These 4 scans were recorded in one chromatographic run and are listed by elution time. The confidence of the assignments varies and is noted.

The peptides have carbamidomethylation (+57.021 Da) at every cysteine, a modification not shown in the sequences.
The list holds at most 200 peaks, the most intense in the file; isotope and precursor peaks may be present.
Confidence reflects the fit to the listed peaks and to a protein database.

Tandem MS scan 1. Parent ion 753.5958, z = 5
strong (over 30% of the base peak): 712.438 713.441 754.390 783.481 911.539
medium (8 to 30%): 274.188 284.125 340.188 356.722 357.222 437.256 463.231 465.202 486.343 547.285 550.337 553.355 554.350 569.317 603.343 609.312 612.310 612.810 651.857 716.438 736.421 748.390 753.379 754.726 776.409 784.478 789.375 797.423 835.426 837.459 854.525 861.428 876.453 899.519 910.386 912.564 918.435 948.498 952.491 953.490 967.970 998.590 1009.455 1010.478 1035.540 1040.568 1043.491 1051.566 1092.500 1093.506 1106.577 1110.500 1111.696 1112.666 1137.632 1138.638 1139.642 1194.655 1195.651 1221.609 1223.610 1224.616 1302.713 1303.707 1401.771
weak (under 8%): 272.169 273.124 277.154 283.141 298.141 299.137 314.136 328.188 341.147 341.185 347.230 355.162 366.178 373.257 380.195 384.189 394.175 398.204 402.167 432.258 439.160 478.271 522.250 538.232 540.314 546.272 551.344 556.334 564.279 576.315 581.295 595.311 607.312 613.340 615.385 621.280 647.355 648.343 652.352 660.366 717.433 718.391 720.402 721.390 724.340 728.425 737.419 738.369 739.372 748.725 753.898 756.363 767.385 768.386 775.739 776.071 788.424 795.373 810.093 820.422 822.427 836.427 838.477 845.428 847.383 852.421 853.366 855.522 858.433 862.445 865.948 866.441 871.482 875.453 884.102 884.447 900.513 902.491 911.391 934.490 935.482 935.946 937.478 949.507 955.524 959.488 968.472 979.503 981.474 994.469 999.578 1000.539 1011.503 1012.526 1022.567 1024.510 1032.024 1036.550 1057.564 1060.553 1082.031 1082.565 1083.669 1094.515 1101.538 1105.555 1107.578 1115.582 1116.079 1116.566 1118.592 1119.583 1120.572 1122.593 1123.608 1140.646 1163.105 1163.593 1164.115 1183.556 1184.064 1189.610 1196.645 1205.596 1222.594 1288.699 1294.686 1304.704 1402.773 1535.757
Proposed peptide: GSDIVHDADVTILTPDLHIATLDKDASLDIEMTVK isolated at M+2
ID confidence: confident, 99%
Calculated mass: 3760.9081 Da
Matched intensity: 17%
Cleavages seen: 19 of 34
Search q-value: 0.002
Taxon: Nitrospira moscoviensis
What each peak is: 347.230 = y3 | 355.162 = b4-H2O | 478.271 = y4 | 607.312 = y5 | 609.312 = b6 | 612.310 = b12^2+ | 612.810 = b12^2+ 13C | 720.402 = y6 | 724.340 = b7 | 775.739 = y21^3+ | 776.071 = y21^3+ 13C | 776.409 = y21^3+ 13C2 | 795.373 = b8 | 835.426 = y7 | 836.427 = y7 13C | 875.453 = y16^2+ | 910.386 = b9 | 911.391 = b9 13C | 948.498 = y8 | 949.507 = y8 13C | 1000.539 = y18^2+ | 1009.455 = b10 | 1035.540 = y9 | 1036.550 = y9 13C | 1092.500 = b11-H2O | 1093.506 = b11-H2O 13C | 1094.515 = b11-H2O 13C2 | 1105.555 = y20-H2O^2+ | 1106.577 = y10 | 1107.578 = y10 13C | 1110.500 = b11 | 1163.105 = y21^2+ | 1205.596 = b12-H2O | 1221.609 = y11 | 1223.610 = b12 | 1224.616 = b12 13C

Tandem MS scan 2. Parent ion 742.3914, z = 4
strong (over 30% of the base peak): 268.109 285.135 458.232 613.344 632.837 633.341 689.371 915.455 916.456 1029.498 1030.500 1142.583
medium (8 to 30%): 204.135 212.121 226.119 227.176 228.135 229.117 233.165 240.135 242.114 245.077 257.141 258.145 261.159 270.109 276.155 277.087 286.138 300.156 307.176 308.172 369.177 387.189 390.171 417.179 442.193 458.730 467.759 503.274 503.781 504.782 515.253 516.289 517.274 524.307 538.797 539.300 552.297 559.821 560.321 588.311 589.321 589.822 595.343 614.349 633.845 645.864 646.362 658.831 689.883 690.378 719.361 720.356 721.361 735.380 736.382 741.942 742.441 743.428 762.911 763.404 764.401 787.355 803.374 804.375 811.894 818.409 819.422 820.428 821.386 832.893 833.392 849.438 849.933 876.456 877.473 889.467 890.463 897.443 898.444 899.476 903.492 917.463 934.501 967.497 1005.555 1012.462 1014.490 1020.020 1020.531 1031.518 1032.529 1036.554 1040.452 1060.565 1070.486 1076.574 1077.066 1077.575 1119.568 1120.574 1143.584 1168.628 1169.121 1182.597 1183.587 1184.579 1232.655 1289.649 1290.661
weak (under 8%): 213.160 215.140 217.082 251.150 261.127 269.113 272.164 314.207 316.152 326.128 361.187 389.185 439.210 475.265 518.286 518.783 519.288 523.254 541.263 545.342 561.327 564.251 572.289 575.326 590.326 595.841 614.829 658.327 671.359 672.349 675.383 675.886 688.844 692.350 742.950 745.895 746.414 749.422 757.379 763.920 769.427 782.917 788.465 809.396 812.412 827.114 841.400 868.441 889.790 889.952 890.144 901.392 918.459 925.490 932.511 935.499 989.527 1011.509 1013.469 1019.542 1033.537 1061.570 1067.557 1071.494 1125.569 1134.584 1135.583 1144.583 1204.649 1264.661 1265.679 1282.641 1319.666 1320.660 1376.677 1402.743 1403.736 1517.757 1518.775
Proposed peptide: DALSTAAGILREHIDIFINPEERAEGK isolated at M+1
ID confidence: fairly confident, 90%
Calculated mass: 2964.5305 Da
Matched intensity: 25%
Cleavages seen: 12 of 26
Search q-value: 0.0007
Taxon: Nitrospira moscoviensis
What each peak is: 204.135 = y2 | 272.164 = a3 | 300.156 = b3 | 316.152 = y3-NH3 | 369.177 = b4-H2O | 387.189 = b4 | 458.232 = y8^2+ | 458.730 = y8^2+ 13C | 515.253 = y9^2+ | 541.263 = b6-H2O | 560.321 = y5 | 561.327 = y5 13C | 646.362 = b18^3+ | 818.409 = y7 | 889.467 = y24^3+ | 897.443 = y8-H2O | 898.444 = y8-H2O 13C | 903.492 = b17-H2O^2+ | 915.455 = y8 | 916.456 = y8 13C | 917.463 = y8 13C2 | 918.459 = y8 13C3 | 1012.462 = y9-NH3 | 1013.469 = y9-NH3 13C | 1029.498 = y9 | 1030.500 = y9 13C | 1125.569 = y10-NH3 | 1142.583 = y10 | 1143.584 = y10 13C | 1144.583 = y10 13C2 | 1168.628 = y20^2+ | 1169.121 = y20^2+ 13C | 1289.649 = y11 | 1290.661 = y11 13C | 1402.743 = y12 | 1403.736 = y12 13C | 1517.757 = y13

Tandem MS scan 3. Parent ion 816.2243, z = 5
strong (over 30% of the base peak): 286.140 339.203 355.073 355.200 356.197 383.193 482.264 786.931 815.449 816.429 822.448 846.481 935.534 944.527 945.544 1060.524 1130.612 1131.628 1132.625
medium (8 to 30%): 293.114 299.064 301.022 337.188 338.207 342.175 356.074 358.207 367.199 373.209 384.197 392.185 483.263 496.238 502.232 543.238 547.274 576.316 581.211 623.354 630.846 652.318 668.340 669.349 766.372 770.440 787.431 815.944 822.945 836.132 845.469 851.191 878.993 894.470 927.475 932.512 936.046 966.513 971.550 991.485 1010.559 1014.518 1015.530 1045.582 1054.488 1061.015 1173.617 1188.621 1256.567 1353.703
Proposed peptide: EGVVEYLNQVLKAELTAVHQYLLHAAMCKNWGYAR isolated at M+2
ID confidence: tentative, 55%
What each peak is: 286.140 = b3 | 367.199 = b4-H2O | 496.238 = b5-H2O | 652.318 = y5 | 766.372 = y6 | 786.931 = b14^2+ | 787.431 = b14^2+ 13C | 894.470 = y7 | 991.485 = y16^2+ | 1054.488 = y8 | 1256.567 = y10

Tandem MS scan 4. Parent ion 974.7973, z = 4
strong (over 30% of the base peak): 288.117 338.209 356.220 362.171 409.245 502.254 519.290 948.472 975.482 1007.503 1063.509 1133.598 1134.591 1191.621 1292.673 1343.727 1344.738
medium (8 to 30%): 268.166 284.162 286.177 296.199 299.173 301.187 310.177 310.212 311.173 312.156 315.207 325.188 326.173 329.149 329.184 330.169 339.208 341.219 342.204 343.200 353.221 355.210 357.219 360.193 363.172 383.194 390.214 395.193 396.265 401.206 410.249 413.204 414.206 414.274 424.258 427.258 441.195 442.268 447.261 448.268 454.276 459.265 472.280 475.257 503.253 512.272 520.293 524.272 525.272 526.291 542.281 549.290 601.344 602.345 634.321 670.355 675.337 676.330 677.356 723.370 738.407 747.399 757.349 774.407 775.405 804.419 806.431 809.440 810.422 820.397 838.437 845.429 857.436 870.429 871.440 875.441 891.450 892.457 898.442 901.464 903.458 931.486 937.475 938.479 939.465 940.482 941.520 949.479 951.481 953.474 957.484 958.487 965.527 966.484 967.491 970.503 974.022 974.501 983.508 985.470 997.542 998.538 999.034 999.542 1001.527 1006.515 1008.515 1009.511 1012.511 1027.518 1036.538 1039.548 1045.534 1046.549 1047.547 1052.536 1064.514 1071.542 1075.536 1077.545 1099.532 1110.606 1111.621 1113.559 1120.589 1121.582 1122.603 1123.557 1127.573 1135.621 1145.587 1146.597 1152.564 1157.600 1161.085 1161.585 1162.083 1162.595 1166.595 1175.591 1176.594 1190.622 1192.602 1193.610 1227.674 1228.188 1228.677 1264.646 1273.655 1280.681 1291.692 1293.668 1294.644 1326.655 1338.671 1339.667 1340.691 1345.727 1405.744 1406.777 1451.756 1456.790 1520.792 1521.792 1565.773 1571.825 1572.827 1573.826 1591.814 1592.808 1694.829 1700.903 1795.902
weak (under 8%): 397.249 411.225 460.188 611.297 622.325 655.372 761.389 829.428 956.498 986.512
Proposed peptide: LATGVGGLTWEQVKPLIESTLKDLPIPVYVYTTYK isolated at M+3
ID confidence: fairly confident, 90%
Calculated mass: 3892.1278 Da
Matched intensity: 16%
Cleavages seen: 13 of 34
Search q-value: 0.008
Taxon: Nitrospira moscoviensis
What each peak is: 268.166 = b3-H2O | 286.177 = b3 | 310.177 = y2 | 325.188 = b4-H2O | 343.200 = b4 | 411.225 = y3 | 414.274 = a5 | 424.258 = b5-H2O | 442.268 = b5 | 512.272 = y4 | 675.337 = y5 | 774.407 = y6 | 775.405 = y6 13C | 937.475 = y7 | 938.479 = y7 13C | 1036.538 = y8 | 1133.598 = y9 | 1134.591 = y9 13C | 1343.727 = y11 | 1344.738 = y11 13C | 1571.825 = y13 | 1572.827 = y13 13C | 1573.826 = y13 13C2

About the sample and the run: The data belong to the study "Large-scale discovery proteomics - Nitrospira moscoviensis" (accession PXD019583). Material from Nitrospira moscoviensis was analysed. The peptides come from proteins digested with trypsin. The experiment used Q Exactive as its mass spectrometer.